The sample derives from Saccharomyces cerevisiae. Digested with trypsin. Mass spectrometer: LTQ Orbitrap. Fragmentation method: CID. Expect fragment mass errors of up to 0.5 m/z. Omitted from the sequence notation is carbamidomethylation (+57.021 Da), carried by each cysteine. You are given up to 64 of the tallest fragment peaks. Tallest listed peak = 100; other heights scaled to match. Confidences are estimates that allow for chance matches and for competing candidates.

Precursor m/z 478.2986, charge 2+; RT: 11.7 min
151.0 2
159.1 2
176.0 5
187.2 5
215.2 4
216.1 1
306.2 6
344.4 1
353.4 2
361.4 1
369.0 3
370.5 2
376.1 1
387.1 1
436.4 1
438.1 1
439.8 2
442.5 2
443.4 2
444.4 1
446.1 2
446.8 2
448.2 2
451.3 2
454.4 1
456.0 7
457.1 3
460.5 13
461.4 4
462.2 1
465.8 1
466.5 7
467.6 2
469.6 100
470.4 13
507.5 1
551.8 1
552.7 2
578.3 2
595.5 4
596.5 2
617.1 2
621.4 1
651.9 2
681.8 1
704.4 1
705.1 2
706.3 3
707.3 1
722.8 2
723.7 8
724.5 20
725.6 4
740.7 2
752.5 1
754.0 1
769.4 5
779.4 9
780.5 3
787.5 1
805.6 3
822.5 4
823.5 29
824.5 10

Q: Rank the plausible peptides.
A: K[+4.0251]VEELTTK[+4.0251]
Confidence: 99%

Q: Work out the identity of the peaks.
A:
466.5,y4
595.5,y5
724.5,y6
823.5,y7
469.6,prec-H2O++
467.6,y4 iso1
596.5,y5 iso1
725.6,y6 iso1
824.5,y7 iso1